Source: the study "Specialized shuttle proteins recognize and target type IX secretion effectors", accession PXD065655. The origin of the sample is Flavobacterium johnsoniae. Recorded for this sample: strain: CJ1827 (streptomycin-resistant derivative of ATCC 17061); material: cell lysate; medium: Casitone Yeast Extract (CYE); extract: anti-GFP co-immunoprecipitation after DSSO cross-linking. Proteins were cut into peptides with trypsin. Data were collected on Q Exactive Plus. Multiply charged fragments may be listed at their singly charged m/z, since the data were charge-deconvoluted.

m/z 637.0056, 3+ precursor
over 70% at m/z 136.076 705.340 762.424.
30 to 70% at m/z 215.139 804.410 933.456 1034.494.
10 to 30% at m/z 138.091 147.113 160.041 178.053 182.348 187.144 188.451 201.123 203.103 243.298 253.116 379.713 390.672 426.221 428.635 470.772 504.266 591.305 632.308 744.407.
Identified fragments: {"147.113": "y_1", "504.266": "y_4", "705.340": "y_6", "804.410": "y_7", "933.456": "y_8", "1034.494": "y_9", "762.424": "b_7", "632.308": "b_6-NH3", "744.407": "b_7-H2O", "187.144": "int(IT-CO)", "215.139": "int(IT)"}
Sequence: QINHVGLITEVNSDEIK, probability 99%
PTMs: none
Monoisotopic mass: 1907.9953 Da
Mass error: -0.1 ppm
Matched intensity: 59%
Backbone bonds with an ion: 7 of 16
Source protein: NlpC/P60 family protein (SAMN05444388_101515, A0A1M5GQA4)
Protein positions: 117-133
Precursor neutral mass: 1907.995 Da